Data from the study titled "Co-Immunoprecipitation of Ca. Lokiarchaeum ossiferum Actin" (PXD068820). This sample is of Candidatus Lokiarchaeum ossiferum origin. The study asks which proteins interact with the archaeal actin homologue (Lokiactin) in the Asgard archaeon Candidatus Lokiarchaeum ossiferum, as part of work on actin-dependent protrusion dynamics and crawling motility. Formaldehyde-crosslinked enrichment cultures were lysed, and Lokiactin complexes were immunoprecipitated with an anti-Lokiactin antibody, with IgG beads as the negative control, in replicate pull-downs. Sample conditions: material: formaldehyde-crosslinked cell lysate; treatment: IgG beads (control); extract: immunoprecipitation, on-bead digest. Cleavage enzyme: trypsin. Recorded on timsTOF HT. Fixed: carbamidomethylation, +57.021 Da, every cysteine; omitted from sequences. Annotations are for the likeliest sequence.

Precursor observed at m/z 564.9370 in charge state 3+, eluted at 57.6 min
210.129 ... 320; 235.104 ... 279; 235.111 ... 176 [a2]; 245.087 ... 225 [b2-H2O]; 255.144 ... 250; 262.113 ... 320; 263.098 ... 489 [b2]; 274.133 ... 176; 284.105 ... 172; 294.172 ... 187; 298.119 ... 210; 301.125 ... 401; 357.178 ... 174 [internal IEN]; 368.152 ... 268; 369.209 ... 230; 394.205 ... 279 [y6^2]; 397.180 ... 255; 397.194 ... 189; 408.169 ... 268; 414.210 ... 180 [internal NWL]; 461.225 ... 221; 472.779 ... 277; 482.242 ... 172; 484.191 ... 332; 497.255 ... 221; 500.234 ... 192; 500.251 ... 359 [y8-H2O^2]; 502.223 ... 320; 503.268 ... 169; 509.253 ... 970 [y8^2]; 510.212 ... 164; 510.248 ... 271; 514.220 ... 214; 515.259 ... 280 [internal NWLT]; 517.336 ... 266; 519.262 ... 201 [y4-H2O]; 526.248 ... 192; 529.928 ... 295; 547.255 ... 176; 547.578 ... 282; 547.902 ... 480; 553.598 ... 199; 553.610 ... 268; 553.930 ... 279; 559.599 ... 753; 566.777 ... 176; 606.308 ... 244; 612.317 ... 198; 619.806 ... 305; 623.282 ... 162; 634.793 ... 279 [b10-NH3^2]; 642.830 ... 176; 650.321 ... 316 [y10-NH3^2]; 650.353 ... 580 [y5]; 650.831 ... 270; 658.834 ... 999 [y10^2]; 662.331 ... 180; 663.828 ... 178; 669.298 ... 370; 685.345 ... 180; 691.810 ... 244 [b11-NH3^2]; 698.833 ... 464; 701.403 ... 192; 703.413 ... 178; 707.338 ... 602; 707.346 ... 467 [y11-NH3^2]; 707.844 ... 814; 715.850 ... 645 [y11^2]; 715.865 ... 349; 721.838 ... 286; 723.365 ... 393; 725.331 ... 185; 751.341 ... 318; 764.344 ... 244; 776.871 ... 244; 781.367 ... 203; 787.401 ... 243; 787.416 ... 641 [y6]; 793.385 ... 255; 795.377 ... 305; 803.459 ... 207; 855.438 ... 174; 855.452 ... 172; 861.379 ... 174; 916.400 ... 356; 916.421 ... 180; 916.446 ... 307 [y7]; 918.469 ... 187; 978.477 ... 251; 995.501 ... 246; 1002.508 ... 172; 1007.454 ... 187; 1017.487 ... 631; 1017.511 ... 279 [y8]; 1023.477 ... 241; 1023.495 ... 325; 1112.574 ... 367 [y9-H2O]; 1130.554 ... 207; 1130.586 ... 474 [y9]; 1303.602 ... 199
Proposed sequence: DFNWLTEHIENFK
ID confidence: secure
PTMs: none
Chemical formula: C79H109N19O23
Matched intensity: 30%
Backbone bonds with an ion: 7 of 12
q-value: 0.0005
Organism: Candidatus Lokiarchaeum
Precursor neutral mass: 1691.789 Da
Order taken from the database: D1-F2, I9-K13